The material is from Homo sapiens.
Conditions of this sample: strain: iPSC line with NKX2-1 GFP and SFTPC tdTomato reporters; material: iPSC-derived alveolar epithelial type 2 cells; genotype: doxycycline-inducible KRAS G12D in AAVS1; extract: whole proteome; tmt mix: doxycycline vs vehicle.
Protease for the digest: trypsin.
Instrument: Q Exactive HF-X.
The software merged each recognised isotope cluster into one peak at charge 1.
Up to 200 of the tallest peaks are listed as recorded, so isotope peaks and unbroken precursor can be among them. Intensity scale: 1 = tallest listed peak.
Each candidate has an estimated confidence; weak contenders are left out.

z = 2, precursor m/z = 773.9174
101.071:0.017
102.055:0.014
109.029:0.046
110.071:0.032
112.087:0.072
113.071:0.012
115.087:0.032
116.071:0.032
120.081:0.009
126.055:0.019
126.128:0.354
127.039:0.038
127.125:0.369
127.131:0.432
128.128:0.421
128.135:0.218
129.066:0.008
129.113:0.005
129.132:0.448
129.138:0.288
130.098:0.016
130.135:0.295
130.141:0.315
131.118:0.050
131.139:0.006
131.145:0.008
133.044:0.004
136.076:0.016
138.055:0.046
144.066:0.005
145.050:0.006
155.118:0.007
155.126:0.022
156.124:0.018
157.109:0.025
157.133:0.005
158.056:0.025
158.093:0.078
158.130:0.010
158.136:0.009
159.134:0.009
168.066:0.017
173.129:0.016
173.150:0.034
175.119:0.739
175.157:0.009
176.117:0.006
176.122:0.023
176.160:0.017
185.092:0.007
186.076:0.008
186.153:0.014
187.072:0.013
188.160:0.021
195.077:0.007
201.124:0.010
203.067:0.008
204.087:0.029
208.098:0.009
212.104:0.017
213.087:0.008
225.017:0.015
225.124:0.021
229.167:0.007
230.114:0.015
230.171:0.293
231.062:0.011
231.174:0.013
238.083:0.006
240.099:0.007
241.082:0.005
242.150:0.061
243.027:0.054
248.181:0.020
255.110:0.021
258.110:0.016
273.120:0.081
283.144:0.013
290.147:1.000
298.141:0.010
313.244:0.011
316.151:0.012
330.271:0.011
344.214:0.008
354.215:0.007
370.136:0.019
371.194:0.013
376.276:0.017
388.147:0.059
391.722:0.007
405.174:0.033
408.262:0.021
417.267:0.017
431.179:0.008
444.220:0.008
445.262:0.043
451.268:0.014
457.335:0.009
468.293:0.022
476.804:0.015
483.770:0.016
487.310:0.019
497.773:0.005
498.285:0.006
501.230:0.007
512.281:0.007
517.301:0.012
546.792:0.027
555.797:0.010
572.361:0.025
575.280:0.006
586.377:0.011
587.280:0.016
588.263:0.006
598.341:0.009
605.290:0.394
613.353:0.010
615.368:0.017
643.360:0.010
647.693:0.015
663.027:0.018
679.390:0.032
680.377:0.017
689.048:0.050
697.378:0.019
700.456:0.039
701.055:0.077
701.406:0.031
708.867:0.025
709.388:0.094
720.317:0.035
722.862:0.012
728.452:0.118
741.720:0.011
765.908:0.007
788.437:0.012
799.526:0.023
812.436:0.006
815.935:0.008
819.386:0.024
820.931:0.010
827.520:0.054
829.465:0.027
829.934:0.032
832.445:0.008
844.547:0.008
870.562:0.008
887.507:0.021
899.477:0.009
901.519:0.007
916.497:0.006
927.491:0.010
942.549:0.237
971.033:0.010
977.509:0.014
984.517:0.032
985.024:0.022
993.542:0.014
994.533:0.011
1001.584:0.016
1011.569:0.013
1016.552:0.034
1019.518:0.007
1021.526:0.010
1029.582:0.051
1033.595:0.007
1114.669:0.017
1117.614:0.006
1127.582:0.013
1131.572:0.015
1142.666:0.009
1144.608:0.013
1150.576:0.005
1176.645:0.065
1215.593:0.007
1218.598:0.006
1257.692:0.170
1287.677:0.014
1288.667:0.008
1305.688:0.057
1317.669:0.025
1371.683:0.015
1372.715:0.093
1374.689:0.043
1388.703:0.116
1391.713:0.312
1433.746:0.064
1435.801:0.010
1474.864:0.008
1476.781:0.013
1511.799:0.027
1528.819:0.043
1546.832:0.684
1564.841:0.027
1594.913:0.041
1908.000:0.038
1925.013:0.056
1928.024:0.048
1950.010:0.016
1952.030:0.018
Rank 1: IQEK(+229.16)VDSIDDR - secure, 99%
PTMs: a TMT 6/10/11-plex tag on K4
Elemental formula: C62[13C]4H112N17[15N]O24
Matched intensity: 75%
Backbone bonds with an ion: 10 of 10
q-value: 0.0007
Source protein: Spectrin beta chain, non-erythrocytic 1 (SPTBN1, Q01082)
Taxon: Homo sapiens
Neutral mass: 1545.820 Da
Annotated peaks: 101.071 immonium Q | 102.055 immonium E | 112.087 immonium R-NH3 | 126.128 reporter ion | 127.125 reporter ion | 127.131 reporter ion | 128.128 reporter ion | 128.135 reporter ion | 129.113 immonium R | 129.132 reporter ion | 129.138 reporter ion | 130.135 reporter ion | 130.141 reporter ion | 131.139 reporter ion | 131.145 reporter ion | 157.109 y1-H2O | 158.093 y1-NH3 | 173.129 int SI-CO | 175.119 y1 | 176.122 y1 M+1 | 201.124 int SI | 203.067 int DS | 225.124 b2-NH3 | 230.114 int QE-CO | 230.171 cleaved tag | 231.062 int DD | 231.174 cleaved tag M+1 | 240.099 int QE-H2O | 242.150 b2 | 258.110 int QE | 273.120 y2-NH3 | 290.147 y2 | 298.141 int DSI-H2O | 316.151 int DSI | 371.194 b3 | 388.147 y3-NH3 | 405.174 y3 | 431.179 int DSID | 457.335 int K(+229.16)V | 487.310 int EK(+229.16) | 501.230 y4-NH3 | 572.361 int K(+229.16)VD | 586.377 int EK(+229.16)V | 587.280 y5-H2O | 588.263 y5-NH3 | 605.290 y5 | 615.368 int QEK(+229.16) | 700.456 a4 | 701.406 int EK(+229.16)VD | 708.867 y10-NH3++ | 720.317 y6 | 728.452 b4 | 799.526 a5 | 819.386 y7 | 827.520 b5 | 942.549 b6 | 1001.584 a7 | 1011.569 b7-H2O | 1029.582 b7 | 1114.669 a8 | 1142.666 b8 | 1176.645 y8 | 1257.692 b9 | 1287.677 y9-H2O | 1305.688 y9 | 1372.715 b10 | 1433.746 y10 | 1546.832 parent